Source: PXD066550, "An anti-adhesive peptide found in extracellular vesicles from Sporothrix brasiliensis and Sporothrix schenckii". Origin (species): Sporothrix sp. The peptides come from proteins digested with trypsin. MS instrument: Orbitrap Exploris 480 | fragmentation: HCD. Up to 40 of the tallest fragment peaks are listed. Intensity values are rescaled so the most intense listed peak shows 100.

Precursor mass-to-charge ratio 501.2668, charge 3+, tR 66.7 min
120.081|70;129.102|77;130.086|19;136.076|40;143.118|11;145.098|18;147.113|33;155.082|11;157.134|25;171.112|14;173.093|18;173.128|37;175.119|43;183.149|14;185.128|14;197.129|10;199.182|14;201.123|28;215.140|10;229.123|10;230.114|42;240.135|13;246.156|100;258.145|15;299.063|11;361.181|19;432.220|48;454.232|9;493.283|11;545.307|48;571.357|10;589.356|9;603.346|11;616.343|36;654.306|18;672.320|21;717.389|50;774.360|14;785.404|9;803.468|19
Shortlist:
  EKVDEAITALADAR - 99%
Molecular formula: C63H108N18O24; Calculated monoisotopic mass: 1500.7784 Da; Precursor error: +0.1 ppm; Bonds covered: 9 of 13; Source protein: Vacuolar protein sorting-associated protein 17 (VPS17, A0ABP0DDV2); Protein positions: 461-474; Measured neutral mass: 1500.779 Da; Residues the ladder does not order: E1-K2, V3-A6
What each peak is:
120.081|70 ?;129.102|77 ?;130.086|19 ?;136.076|40 ?;143.118|11 ?;145.098|18 internal TA-CO;147.113|33 ?;155.082|11 internal TA-H2O;157.134|25 internal AI-CO;171.112|14 ?;173.093|18 internal TA;173.128|37 ?;175.119|43 y1;183.149|14 ?;185.128|14 internal AI;197.129|10 internal IT-H2O;199.182|14 ?;201.123|28 ?;215.140|10 internal IT;229.123|10 ?;230.114|42 ?;240.135|13 b2-H2O;246.156|100 y2;258.145|15 b2;299.063|11 ?;361.181|19 y3;432.220|48 y4;454.232|9 b4-H2O;493.283|11 ?;545.307|48 y5;571.357|10 ?;589.356|9 ?;603.346|11 ?;616.343|36 y6;654.306|18 b6-H2O;672.320|21 b6;717.389|50 y7;774.360|14 ?;785.404|9 b7;803.468|19 ?